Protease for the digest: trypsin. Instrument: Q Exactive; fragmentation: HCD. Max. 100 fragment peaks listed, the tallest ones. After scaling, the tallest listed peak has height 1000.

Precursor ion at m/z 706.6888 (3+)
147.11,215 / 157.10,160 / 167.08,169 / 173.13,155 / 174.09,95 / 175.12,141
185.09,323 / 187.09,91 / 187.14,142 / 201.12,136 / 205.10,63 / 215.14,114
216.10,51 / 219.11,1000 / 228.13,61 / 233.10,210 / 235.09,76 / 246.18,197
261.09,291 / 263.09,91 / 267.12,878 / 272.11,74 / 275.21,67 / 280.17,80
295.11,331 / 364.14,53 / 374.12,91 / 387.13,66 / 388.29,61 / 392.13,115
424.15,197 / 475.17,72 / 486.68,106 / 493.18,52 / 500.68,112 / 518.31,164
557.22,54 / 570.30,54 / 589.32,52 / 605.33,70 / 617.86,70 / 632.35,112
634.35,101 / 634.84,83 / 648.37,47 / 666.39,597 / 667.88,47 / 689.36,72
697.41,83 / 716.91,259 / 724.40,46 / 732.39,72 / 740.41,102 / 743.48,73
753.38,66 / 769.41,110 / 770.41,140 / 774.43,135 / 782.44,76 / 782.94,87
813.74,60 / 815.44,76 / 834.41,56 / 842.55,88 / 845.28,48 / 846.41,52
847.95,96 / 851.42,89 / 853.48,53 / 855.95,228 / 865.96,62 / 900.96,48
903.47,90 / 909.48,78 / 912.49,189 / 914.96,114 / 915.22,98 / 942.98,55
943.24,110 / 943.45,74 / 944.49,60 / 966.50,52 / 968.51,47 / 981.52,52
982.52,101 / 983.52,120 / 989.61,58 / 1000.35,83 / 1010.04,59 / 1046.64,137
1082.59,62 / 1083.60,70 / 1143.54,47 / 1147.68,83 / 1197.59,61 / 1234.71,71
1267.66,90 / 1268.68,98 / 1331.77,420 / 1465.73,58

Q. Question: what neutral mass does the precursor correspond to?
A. In daltons, 2117.045, from (m/z − 1.00728) × 3.

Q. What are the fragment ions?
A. 147.11 y1 | 275.21 y2 | 388.29 y3 | 743.48 y6 | 842.55 y7 | 989.61 y8 | 1046.64 y9 | 1147.68 y10 | 1234.71 y11 | 617.86 y11++ | 1331.77 y12 | 666.39 y12++ | 716.91 y13++ | 782.44 y14++ | 847.95 y15++ | 295.11 b2 | 424.15 b3 | 903.47 y16-H2O++ | 267.12 a2 | 364.14 int MMT | 374.12 int MEM-H2O | 392.13 int MEM | 493.18 int EMMT | 782.94 y14++ isotope

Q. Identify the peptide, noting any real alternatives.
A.
1) YMEMMTPSTGFVQNILKK 99%